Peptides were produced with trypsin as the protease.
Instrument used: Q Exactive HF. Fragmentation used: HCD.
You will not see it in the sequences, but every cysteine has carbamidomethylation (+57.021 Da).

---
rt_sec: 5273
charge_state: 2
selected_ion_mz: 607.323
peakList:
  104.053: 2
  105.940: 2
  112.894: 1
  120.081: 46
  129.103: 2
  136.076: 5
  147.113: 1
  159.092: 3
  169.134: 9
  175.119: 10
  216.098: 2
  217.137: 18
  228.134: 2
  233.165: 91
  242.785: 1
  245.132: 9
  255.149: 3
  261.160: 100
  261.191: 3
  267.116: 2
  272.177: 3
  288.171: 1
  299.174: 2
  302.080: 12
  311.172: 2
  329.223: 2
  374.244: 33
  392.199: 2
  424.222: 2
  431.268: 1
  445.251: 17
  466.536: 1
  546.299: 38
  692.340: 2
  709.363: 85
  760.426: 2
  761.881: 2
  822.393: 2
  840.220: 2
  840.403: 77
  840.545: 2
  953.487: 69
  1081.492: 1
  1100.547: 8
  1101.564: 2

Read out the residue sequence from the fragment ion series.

Precursor neutral mass is 1212.631 Da (m/z 607.323, charge state 2+).

From a start of water plus a proton (19.018), the y ions read from the C-terminal end:
y1 175.119: +156.101 = R
y(n) 445.251: +270.132 = a gap, perhaps N + R
y(n) 546.299: +101.048 = T
y(n) 709.363: +163.064 = Y
y(n) 840.403: +131.040 = M
y(n) 953.487: +113.084 = L/I
y(n) 1100.547: +147.060 = F
Gap from the last y ion to MH+: 113.09 = L/I

Here is the b series, read from the N-terminus and starting from a proton (1.007):
b2 261.160: +260.153 = a gap, perhaps F + L/I
b3 374.244: +113.084 = L/I

Reading, N- to C-terminus: LFLMYT[270.132]R (unresolved stretches are given as masses). Leu and Ile weigh the same, so both are written L.

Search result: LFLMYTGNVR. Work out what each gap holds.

- GNV: calculated 270.133, observed 270.132
The whole peptide comes to 1212.633 Da, against 1212.631 measured.

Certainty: 99%
Matched peaks: y1 175.119; y4 445.251; y5 546.299; y6 709.363; y7 840.403; y8 953.487; y9 1100.547; b2 261.160; b3 374.244; y6-NH3 692.340; y7-H2O 822.393; a2 233.165; int LM-CO 217.137; int LM 245.132; int FLM 392.199; imm. M 104.053; imm. F 120.081; imm. Y 136.076